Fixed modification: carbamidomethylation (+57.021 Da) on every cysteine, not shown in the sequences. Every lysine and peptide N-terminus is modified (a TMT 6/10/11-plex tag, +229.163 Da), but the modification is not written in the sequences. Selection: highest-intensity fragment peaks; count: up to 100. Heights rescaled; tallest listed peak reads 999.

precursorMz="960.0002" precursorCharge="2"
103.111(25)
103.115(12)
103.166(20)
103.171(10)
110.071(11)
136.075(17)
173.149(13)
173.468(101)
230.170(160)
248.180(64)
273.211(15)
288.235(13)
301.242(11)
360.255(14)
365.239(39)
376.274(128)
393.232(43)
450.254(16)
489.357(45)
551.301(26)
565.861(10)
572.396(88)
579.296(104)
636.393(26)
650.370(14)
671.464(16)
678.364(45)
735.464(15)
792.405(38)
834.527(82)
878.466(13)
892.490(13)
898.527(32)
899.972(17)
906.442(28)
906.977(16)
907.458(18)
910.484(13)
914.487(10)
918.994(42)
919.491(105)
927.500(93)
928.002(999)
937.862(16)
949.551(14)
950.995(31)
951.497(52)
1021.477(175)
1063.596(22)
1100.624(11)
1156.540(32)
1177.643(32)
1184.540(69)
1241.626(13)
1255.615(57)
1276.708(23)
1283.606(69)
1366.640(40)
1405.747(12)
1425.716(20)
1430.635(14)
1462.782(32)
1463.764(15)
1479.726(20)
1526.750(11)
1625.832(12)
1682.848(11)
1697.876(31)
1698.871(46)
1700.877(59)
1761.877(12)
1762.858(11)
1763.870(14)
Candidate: YGEVNNDYVM[+15.9949]IK
Estimated confidence: near certain, 99%
Other contenders: none close
Modified residues: oxidation on M10
Error: -2.8 ppm
Bond coverage: 11 of 11
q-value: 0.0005
Species: Chaetomium thermophilum
Precursor neutral mass: 1917.986 Da
Peak identities: 376.27 y1 +K; 489.36 y2 +I; 636.39 y3 +M[+15.9949]; 735.46 y4 +V; 898.53 y5 +Y; 1241.63 y8 +NND; 393.23 b1 +Y; 450.25 b2 +G; 579.30 b3 +E; 678.36 b4 +V; 792.41 b5 +N; 906.44 b6 +N; 1021.48 b7 +D; 1184.54 b8 +Y; 1283.61 b9 +V; 1430.64 b10 +M[+15.9949]; 572.40 y3-CH4SO; 671.46 y4-CH4SO; 834.53 y5-CH4SO; 949.55 y6-CH4SO; 1063.60 y7-CH4SO; 1177.64 y8-CH4SO; 1276.71 y9-CH4SO; 1405.75 y10-CH4SO; 1366.64 b10-CH4SO; 1479.73 b11-CH4SO; 365.24 a1; 551.30 a3; 650.37 a4; 1156.54 a8; 1255.62 a9; 928.00 parent-CH4SO++; 951.00 parent-H2O++; 136.08 Imm-Y; 230.17 intact tag; 951.50 parent-H2O++ iso1

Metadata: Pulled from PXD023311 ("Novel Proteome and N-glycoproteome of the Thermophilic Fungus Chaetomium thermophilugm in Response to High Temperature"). The sample was prepared from Thermochaetoides thermophila. Conditions of this sample: strain: CGMCC 3.17990; material: mycelium; medium: CCM medium; time: 3 days growth; temperature: 30, 50 and 55 °C mixed in one TMT set; fraction: 16. Proteolysis: trypsin. How were the spectra acquired? On Q Exactive Plus, using HCD.